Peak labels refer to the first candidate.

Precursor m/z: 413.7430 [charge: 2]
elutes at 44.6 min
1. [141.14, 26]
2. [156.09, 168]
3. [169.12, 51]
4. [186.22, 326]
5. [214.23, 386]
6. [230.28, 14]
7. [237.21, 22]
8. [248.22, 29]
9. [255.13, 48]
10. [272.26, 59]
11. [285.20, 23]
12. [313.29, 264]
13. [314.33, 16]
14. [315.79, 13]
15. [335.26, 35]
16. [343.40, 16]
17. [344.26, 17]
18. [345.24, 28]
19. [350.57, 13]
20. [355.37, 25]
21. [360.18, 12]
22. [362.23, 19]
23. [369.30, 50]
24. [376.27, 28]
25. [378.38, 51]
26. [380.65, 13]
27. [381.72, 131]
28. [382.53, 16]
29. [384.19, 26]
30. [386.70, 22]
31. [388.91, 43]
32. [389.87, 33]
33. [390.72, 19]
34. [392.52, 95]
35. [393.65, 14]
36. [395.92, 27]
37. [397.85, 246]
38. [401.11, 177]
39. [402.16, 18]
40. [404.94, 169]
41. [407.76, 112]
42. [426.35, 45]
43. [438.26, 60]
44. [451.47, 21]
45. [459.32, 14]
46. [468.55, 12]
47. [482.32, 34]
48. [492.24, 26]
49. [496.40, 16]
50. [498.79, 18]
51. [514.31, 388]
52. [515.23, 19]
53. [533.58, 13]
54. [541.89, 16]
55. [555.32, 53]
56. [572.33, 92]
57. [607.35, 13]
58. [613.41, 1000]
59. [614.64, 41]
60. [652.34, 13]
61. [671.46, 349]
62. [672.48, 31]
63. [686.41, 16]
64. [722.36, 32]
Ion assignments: a2 at 186.22 | b2 at 214.23 | y2-NH3 at 255.13 | y2 at 272.26 | a3 at 285.20 | b3 at 313.29 | y3-NH3 at 384.19 | y3 at 401.11 | y3 iso1 at 402.16 | precursor-H2O++ at 404.94 | b4 at 426.35 | y4 at 514.31 | y4 iso1 at 515.23 | b5 at 555.32 | y5 at 613.41
Peptide matches:
  NVVLEPR, probability 0.95
PTMs: none
Elemental formula: C36H63N11O11
Calculated mass: 825.4709 Da
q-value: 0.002
Protein match: T-complex protein 1 subunit gamma (PAPYR_254, A0ABQ8UV95)
Protein's organism: Paratrimastix pyriformis
Neutral mass: 825.471 Da

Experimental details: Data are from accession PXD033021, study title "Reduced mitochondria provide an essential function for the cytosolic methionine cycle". Organism of origin: Paratrimastix pyriformis. Experimental condition: material: cells; tmt channels: differential centrifugation subcellular fractions (LOPIT). The proteins had been digested by trypsin. Run on Orbitrap Fusion, fragmented with CID. Expect fragment mass errors of up to 0.5 m/z.